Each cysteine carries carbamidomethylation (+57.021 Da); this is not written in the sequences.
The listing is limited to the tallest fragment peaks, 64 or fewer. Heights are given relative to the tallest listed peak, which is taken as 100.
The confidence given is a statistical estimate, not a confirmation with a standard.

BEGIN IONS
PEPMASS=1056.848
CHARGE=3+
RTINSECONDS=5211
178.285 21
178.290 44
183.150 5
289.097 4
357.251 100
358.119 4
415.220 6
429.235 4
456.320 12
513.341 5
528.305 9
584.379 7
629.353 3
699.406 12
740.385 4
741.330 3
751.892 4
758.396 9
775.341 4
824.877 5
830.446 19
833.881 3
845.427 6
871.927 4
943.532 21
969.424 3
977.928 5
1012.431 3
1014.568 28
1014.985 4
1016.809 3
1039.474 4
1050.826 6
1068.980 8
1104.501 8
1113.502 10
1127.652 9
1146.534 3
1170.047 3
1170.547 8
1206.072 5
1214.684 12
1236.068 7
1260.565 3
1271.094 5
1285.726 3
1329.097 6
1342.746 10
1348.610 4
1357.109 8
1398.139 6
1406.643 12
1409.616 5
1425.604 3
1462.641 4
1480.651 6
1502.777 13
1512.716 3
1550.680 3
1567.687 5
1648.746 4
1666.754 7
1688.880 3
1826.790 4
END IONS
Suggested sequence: VVSEITESN(deam)GSSSMASVCGASLALMDAGVPIK (good, 90%)
Elemental formula: C131H222N34O50S3
Calculated monoisotopic mass: 3167.5036 Da
Protein's organism: Escherichia coli
Residues the ladder does not order: V1-E4, N9-S11, S12-M14, P30-K32
Peak annotations:
- 289.097: internal-CGA
- 357.251: y3
- 415.220: b4
- 429.235: internal-VSEI
- 456.320: y4
- 513.341: y5
- 528.305: b5
- 584.379: y6
- 629.353: b6
- 699.406: y7
- 740.385: b7-H2O
- 751.892: y15(2+)
- 758.396: b7
- 830.446: y8
- 845.427: b8
- 943.532: y9
- 1014.568: y10
- 1104.501: b11
- 1127.652: y11
- 1206.072: y25(2+)
- 1214.684: y12
- 1260.565: b13-H2O
- 1285.726: y13
- 1342.746: y14
- 1409.616: b14
- 1462.641: b15-H2O
- 1480.651: b15
- 1502.777: y15
- 1567.687: b16
- 1648.746: b17-H2O
- 1666.754: b17
- 1688.880: y17
- 1826.790: b18

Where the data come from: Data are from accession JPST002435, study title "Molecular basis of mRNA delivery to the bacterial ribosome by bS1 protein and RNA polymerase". Sample source (organism): Escherichia coli. The protein sample was treated with trypsin for digestion. Acquired on Orbitrap Fusion Lumos with HCD.